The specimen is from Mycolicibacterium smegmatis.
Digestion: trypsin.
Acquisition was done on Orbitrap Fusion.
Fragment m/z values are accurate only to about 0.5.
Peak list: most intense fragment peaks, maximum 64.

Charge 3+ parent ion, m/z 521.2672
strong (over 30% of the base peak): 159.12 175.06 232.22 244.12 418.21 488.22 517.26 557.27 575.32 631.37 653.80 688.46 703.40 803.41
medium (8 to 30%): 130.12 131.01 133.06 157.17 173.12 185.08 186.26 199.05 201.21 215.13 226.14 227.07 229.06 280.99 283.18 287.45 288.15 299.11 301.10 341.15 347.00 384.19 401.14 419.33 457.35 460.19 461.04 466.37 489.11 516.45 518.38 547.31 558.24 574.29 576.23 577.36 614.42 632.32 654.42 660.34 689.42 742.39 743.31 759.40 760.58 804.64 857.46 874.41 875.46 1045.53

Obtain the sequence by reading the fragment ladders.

The precursor sits at m/z 521.2672 with charge 3+, so the neutral mass is 1560.780 Da.

We read the y series from the C-terminus, starting from water plus a proton (19.018):
y1 175.06: +156.04 = R
y2 232.22: +57.16 = G
y3 418.21: +185.99 = W
y4 517.26: +99.05 = V
y5 631.37: +114.11 = N
y6 759.40: +128.03 = K/Q
y7 874.41: +115.01 = D
Remainder from the last y ion to MH+: 687.38 = an open gap

For the b series, read from the N-terminus and start from a proton (1.007):
b2 244.12: +243.11 = a gap (could be D + K/Q, or E + N, or G + W, or R + S, in either order)
b3 341.15: +97.03 = P
b4 488.22: +147.07 = F
b5 575.32: +87.10 = S
b6 688.46: +113.14 = L/I
b7 803.41: +114.95 = D
b9 1045.53: +242.12 = a gap (could be E + L/I, or K/Q + N, in either order)

Combined: [243.11 Da]PFSLD(K/Q)NVWGR. These steps give only the mass of each gap. Mass does not tell L from I, so L stands for either.

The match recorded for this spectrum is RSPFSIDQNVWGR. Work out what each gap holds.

243.11 = RS (calculated 243.133)
Whole peptide: calculated 1560.780 Da, measured 1560.780.

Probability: 99%
Explained peaks:
159.12  imm(W)
175.06  y1
215.13  y2-NH3
226.14  b2-H2O
227.07  b2-NH3
232.22  y2
244.12  b2
288.15  b5++
341.15  b3
401.14  y3-NH3
418.21  y3
419.33  y3 13C
457.35  b8-H2O++
466.37  b8++
488.22  b4
489.11  b4 13C
517.26  y4
518.38  y4 13C
547.31  a5
557.27  b5-H2O
575.32  b5
576.23  b5 13C
631.37  y5
632.32  y5 13C
688.46  b6
689.42  b6 13C
703.40  y12++
742.39  y6-NH3
743.31  y6-NH3 13C
759.40  y6
803.41  b7
874.41  y7
875.46  y7 13C
1045.53  b9